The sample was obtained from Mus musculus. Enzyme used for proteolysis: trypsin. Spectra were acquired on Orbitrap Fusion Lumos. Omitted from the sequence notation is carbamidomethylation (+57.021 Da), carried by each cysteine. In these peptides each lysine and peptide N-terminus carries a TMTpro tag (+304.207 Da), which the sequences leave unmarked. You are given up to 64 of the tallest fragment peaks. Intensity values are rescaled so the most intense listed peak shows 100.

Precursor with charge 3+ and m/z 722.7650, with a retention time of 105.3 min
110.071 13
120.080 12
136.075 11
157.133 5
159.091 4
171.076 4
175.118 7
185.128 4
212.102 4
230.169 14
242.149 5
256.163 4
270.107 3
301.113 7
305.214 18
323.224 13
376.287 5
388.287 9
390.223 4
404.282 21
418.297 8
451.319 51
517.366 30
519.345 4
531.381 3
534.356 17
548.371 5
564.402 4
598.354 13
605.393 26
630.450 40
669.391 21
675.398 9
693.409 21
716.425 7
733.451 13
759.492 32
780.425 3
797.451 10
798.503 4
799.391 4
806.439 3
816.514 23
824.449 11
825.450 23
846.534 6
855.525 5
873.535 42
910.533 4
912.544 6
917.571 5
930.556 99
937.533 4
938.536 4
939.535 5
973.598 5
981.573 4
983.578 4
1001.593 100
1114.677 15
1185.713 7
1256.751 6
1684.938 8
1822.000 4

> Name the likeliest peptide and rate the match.
#1 VIIEGGGALAALQAM[Oxidation]K	99%

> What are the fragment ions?
157.133 (AL-CO internal), 185.128 (AL internal), 242.149 (LQ internal), 256.163 (ALA internal), 301.113 (EGGG internal), 305.214 (intact tag), 376.287 (a1), 404.282 (b1), 451.319 (y1), 517.366 (b2), 534.356 (y2-CH4SO), 598.354 (y2), 605.393 (y3-CH4SO), 630.450 (b3), 669.391 (y3), 733.451 (y4-CH4SO), 759.492 (b4), 780.425 (y4-NH3), 797.451 (y4), 798.503 (b5-H2O), 816.514 (b5), 846.534 (y5-CH4SO), 855.525 (b6-H2O), 873.535 (b6), 910.533 (y5), 912.544 (b7-H2O), 917.571 (y6-CH4SO), 930.556 (b7), 973.598 (a8), 981.573 (y6), 983.578 (b8-H2O), 1001.593 (b8), 1114.677 (b9), 1185.713 (b10), 1256.751 (b11)